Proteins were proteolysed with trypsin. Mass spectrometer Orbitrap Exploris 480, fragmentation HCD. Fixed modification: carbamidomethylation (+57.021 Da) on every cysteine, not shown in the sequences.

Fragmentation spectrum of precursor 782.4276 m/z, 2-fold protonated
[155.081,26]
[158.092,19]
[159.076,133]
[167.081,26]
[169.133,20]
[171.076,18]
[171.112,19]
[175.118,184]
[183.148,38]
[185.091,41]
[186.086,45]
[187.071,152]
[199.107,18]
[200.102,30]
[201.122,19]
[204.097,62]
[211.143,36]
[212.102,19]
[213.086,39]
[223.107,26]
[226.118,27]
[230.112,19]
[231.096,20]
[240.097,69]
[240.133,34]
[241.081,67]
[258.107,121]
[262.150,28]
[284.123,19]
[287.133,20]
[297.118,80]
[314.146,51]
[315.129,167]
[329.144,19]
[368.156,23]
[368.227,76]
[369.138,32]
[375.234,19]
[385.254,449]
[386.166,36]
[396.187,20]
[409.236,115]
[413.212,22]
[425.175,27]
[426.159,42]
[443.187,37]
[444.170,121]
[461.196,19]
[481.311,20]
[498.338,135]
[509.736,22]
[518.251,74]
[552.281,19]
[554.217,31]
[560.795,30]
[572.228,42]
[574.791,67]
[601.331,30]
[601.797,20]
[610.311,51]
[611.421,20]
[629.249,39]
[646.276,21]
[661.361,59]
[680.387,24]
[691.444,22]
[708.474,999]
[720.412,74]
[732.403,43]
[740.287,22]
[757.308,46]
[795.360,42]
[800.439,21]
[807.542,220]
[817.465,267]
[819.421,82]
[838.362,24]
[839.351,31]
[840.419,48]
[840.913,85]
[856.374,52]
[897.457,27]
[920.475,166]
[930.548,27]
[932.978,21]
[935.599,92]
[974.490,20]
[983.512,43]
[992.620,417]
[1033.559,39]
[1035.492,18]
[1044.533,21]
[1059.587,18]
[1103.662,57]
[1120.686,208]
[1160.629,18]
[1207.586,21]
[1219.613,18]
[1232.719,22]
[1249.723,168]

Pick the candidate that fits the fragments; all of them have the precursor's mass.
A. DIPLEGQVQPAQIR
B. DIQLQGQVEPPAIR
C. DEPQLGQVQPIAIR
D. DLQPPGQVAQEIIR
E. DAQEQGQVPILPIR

E
b and y ions matched: 1 for A, 1 for B, 1 for C, 1 for D and 17 for E.

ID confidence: 0.99
Fragment assignments:
y_1	175.12
y_3	385.25
y_4	498.34
y_5	611.42
y_6	708.47
y_7	807.54
y_8	935.60
y_9	992.62
y_10	1120.69
y_11	1249.72
b_2	187.07
b_3	315.13
b_4	444.17
b_5	572.23
b_6	629.25
b_7	757.31
b_8	856.37
y_1-NH3	158.09
y_3-NH3	368.23
y_4-NH3	481.31
y_6-NH3	691.44
y_10-NH3	1103.66
y_12-H2O++	680.39
b_3-H2O	297.12
b_4-H2O	426.16
b_5-H2O	554.22
b_7-NH3	740.29
b_8-H2O	838.36
b_8-NH3	839.35
a_2	159.08
a_3	287.13
int(PI-CO)	183.15
int(QG)	186.09
int(AQ)	200.10
int(PI)	211.14
int(QE-CO)	230.11
int(QE-H2O)	240.10
int(QE)	258.11
int(QGQ)	314.15
int(AQE)	329.14
int(QEQ-H2O)	368.16
int(QEQ)	386.17
int(QGQV)	413.21
int(QEQG)	443.19